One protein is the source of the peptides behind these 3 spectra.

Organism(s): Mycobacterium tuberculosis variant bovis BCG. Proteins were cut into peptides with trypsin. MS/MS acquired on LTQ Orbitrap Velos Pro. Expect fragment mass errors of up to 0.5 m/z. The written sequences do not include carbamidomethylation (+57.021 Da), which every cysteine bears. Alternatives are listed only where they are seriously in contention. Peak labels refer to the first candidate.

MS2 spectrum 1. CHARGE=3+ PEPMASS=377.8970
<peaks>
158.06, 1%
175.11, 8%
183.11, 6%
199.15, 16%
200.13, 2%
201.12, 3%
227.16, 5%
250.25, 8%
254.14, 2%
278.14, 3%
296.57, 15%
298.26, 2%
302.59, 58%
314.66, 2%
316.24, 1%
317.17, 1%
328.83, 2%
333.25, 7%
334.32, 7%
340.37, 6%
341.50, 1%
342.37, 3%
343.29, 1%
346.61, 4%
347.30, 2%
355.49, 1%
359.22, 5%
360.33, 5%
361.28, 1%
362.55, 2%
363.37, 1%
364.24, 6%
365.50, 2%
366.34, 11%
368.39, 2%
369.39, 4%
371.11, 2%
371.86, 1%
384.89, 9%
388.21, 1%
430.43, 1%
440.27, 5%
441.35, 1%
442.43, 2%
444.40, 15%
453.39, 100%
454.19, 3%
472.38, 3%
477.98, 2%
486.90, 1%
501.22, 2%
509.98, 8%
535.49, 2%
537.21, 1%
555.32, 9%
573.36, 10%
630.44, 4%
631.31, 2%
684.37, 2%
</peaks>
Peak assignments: y1 +R = 175.11 | y4 +PPA = 440.27 | y7 2+ +TAR = 384.89 | y8 2+ +H = 453.39 | y8 3+ = 302.59 | y9 2+ +I = 509.98 | b2 +LI = 227.16 | b3 +H = 364.24 | b6 2+ +TAR = 346.61 | a2 = 199.15 | b8 3+ or y8-H2O 3+ = 296.57 | y4 isotope = 441.35
Assignment: LIHTARPPAR
Posterior probability: 0.99
Competing matches: none in contention

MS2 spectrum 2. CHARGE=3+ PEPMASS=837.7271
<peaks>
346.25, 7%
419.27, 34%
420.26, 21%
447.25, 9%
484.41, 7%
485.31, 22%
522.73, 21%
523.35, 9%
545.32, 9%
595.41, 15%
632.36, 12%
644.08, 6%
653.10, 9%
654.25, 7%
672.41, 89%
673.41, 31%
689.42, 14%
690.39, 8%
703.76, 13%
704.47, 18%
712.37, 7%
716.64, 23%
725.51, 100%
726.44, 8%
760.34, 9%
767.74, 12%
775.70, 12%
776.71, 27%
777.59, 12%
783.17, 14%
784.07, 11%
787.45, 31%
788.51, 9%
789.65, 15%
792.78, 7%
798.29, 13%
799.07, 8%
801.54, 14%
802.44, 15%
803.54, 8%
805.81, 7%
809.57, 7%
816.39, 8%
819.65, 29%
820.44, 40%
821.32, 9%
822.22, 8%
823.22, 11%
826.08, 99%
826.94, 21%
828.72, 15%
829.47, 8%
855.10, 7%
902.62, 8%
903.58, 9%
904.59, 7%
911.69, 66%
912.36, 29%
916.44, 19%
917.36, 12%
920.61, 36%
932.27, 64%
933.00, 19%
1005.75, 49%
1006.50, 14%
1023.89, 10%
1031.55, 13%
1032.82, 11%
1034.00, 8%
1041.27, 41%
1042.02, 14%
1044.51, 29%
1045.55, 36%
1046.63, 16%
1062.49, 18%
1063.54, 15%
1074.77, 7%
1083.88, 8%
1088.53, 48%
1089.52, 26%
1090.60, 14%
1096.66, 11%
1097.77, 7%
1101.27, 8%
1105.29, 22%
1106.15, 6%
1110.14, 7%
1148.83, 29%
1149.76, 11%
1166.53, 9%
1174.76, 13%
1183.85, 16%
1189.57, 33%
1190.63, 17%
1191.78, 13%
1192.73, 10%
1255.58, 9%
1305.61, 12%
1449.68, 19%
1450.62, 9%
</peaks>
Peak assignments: y3 +AQK = 346.25 | y4 +T = 447.25 | y6 +PQ = 672.41 | y7 +D = 787.45 | y8 +E = 916.44 | y9 +D = 1031.55 | y10 +G = 1088.53 | y11 +T = 1189.57 | y11 2+ = 595.41 | y13 +PY = 1449.68 | y13 2+ = 725.51 | y14 2+ +D = 783.17 | y16 2+ +LK = 903.58 | y17 2+ +G = 932.27 | y18 2+ +F = 1005.75 | y19 2+ +A = 1041.27 | y20 2+ +Q = 1105.29 | y21 2+ +S = 1148.83 | b10 = 1062.49 | b13 2+ +PYT = 712.37 | b17 2+ = 920.61 | b8-NH3 = 802.44 | b10-H2O = 1044.51 | b10-NH3 = 1045.55 | b17-H2O 2+ = 911.69 | b21-H2O 2+ = 1110.14 | y6 isotope = 673.41 | y7 isotope = 788.51 | b8-NH3 isotope = 803.54 | y8 isotope = 917.36 | b10-NH3 isotope = 1046.63 | b10 isotope = 1063.54 | y10 isotope = 1089.52 | y11 isotope = 1190.63 | y13 isotope = 1450.62
Assignment: QSSQAFGLKDPYTGDEDPQTAQK
Posterior probability: 0.99
Competing matches: none in contention

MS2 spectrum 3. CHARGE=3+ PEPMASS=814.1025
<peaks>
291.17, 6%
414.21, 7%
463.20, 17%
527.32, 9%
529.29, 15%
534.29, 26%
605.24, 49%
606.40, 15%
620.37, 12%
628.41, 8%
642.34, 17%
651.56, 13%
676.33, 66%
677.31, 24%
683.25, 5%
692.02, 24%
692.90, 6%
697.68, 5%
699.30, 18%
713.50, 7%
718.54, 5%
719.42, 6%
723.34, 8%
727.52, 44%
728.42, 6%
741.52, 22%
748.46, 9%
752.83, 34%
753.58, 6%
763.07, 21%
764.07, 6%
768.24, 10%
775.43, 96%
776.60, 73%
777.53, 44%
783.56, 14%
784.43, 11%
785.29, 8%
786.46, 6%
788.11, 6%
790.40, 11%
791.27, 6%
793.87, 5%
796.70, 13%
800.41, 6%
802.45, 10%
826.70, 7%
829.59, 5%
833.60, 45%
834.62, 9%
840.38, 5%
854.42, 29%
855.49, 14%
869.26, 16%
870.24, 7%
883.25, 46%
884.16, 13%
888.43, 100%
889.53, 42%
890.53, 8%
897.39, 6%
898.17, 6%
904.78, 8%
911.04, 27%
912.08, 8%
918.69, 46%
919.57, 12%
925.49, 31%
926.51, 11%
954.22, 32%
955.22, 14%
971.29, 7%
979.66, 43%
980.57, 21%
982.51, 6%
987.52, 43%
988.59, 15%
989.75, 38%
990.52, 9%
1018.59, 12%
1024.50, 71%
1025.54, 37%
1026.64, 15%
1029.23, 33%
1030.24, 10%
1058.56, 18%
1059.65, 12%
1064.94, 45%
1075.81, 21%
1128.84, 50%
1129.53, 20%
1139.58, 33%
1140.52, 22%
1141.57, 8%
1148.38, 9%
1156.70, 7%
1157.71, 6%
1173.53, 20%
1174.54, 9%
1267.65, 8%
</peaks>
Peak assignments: y3 +GSK = 291.17 | y5 +GD = 463.20 | y6 +A = 534.29 | y7 +A = 605.24 | y8 +A = 676.33 | y9 +V = 775.43 | y10 +I = 888.43 | y11 +V = 987.52 | y12 +A = 1058.56 | y13 +D = 1173.53 | y14 2+ +K = 651.56 | y17 2+ +AVD = 793.87 | y18 2+ +A = 829.59 | y19 2+ +Y = 911.04 | y20 2+ +H = 979.66 | y21 2+ +V = 1029.23 | y22 2+ +A = 1064.94 | y24 2+ +GA = 1128.84 | y24 3+ = 752.83 | b7 = 620.37 | b9 +YA = 854.42 | b10 +A = 925.49 | b11 +V = 1024.50 | b12 +D = 1139.58 | b13 +K = 1267.65 | b14 2+ +D = 692.02 | b15 2+ +A = 727.52 | b17 2+ +VI = 833.60 | b18 2+ +V = 883.25 | b19 2+ +A = 918.69 | b20 2+ +A = 954.22 | b21 2+ +A = 989.75 | b23 2+ +GD = 1075.81 | b15-H2O 2+ = 718.54 | y7 isotope = 606.40 | y8 isotope = 677.31 | b9 isotope = 855.49 | y10 isotope = 889.53 | b10 isotope = 926.51 | y11 isotope = 988.59 | b11 isotope = 1025.54 | y12 isotope = 1059.65 | b12 isotope = 1140.52 | y13 isotope = 1174.54
Assignment: ALGAAVHYAAVDKDAVIVAAAGDGSK
Posterior probability: 0.99
Competing matches: none in contention

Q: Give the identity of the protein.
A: Mycosin-5 (mycP5, O53945).

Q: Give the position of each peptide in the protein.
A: QSSQAFGLKDPYTGDEDPQTAQK (283-305), ALGAAVHYAAVDKDAVIVAAAGDGSK (345-370), LIHTARPPAR (495-504).

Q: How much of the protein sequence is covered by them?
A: 10% (59 of 585 residues).